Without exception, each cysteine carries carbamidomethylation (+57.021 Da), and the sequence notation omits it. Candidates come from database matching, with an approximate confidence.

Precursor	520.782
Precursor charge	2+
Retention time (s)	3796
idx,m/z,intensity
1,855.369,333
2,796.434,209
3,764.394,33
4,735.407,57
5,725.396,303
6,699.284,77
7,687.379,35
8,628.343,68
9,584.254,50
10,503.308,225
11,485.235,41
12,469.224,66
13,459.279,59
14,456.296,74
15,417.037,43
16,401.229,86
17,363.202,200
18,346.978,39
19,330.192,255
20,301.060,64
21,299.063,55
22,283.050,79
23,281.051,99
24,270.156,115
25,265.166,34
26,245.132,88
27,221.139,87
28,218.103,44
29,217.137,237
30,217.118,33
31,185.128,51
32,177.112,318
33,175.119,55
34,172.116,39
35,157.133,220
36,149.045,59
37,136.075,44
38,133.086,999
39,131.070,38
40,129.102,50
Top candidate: MIAPGDIAPR
Est. probability: 99%
Modifications: none
Backbone bonds with an ion: 5 of 9
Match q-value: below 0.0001
Species: Mycobacterium tuberculosis
Precursor neutral mass: 1039.549 Da
Stretches of unproven order: M1-I2, G5-D6, I7-P9
Labelled peaks:
mz,ion
175.119,y1
217.137,a2
245.132,b2
363.202,y7++
456.296,y4
628.343,y6
725.396,y7
796.434,y8

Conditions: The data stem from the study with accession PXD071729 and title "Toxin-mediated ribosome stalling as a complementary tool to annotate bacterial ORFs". The sample is from Mycobacterium tuberculosis H37Rv. The enzyme used for digestion was trypsin. MS used: Orbitrap Eclipse.